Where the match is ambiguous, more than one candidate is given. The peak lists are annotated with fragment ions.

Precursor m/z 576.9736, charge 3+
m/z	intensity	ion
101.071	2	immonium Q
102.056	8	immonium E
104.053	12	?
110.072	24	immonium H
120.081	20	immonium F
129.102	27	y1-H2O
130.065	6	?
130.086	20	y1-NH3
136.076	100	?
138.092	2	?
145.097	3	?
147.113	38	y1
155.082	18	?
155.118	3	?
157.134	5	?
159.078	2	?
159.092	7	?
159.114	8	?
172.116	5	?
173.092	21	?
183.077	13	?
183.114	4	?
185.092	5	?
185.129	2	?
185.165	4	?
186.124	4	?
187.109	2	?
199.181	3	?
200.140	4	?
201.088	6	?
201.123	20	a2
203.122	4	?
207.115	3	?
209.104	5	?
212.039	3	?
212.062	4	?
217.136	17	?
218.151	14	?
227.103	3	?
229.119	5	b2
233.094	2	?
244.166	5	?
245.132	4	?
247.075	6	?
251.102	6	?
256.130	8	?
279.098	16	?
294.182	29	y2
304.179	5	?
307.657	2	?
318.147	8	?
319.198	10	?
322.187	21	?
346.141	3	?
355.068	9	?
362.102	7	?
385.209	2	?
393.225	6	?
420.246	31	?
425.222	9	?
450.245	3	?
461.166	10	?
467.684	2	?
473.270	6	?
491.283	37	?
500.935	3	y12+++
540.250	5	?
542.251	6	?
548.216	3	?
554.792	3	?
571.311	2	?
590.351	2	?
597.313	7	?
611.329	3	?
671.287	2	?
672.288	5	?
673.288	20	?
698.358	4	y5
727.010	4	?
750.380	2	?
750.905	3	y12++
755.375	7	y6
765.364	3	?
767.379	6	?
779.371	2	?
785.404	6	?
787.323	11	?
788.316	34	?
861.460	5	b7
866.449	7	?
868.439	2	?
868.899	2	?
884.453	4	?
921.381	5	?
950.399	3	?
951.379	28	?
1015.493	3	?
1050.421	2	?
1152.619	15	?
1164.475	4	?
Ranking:
1) DLHRIPELGFQEFK	90%
Mods: none
Calculated monoisotopic mass: 1727.8995 Da
Protein's organism: Bacillus subtilis
Residues the ladder does not order: D1-L2, H3-E7, F10-E12

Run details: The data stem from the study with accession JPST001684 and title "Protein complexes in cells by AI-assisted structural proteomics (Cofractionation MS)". Species: Bacillus subtilis subsp. subtilis str. 168. The digesting enzyme was trypsin. Spectrometer: Q Exactive.